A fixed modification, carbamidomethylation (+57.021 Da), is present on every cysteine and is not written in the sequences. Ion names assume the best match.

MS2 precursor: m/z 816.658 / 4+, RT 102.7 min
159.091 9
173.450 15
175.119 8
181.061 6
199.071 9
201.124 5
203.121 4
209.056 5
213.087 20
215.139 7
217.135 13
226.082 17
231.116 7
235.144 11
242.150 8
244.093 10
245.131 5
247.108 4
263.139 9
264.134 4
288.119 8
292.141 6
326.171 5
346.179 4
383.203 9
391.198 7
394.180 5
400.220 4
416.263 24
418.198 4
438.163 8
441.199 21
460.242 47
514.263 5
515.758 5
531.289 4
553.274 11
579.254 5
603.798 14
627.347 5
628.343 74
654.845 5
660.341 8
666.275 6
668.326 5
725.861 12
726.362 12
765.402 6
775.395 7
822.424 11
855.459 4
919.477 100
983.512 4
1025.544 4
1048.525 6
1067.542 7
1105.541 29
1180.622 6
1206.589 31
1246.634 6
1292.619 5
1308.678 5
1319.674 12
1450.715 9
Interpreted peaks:
- 919.48: y9
- 628.34: y6
- 460.24: y9²⁺
- 1206.59: y12
- 1105.54: y11
- 416.26: y4
- 441.20: int PDLD
- 213.09: int PD
- 226.08: b2-H2O
- 603.80: y12²⁺
- 217.14: int ML-CO
- 726.36: y14²⁺ M+1
- 1319.67: y13
- 725.86: y14²⁺
- 822.42: y8
- 235.14: int YV-CO
- 553.27: y11²⁺
- 244.09: b2
- 383.20: y7²⁺
- 263.14: int YV
- 1450.72: y14
- 660.34: y13²⁺
- 438.16: b4-H2O
- 242.15: int IQ
- 175.12: y1
- 288.12: int TGE
- 391.20: int QYV
- 215.14: int LT
- 775.40: y15²⁺
- 231.12: int VM
- 765.40: y7
- 666.28: b6-H2O
- 1048.53: y10
- 292.14: int PGH
- 1292.62: b12-H2O
- 326.17: int PDL
- 514.26: y5-NH3
- 245.13: int ML
- 515.76: y10-H2O²⁺
- 394.18: int YVM
- 668.33: int PDLDLN
- 346.18: int MLT
- 531.29: y5
- 400.22: int KDGV
- 203.12: int VM-CO
Match: ENPDLDLNKDGVIQYVMLTGEPGHPDAVAR
Match confidence: 0.90
Mods: none
Calculated mass: 3262.5928 Da
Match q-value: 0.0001
Neutral mass: 3262.603 Da

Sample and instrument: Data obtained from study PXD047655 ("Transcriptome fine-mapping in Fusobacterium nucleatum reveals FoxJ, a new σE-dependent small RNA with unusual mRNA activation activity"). Source organism: Fusobacterium nucleatum subsp. nucleatum ATCC 23726. Proteolysis was carried out with trypsin. The peptide ions were fragmented by HCD; the mass spectrometer was Orbitrap Fusion.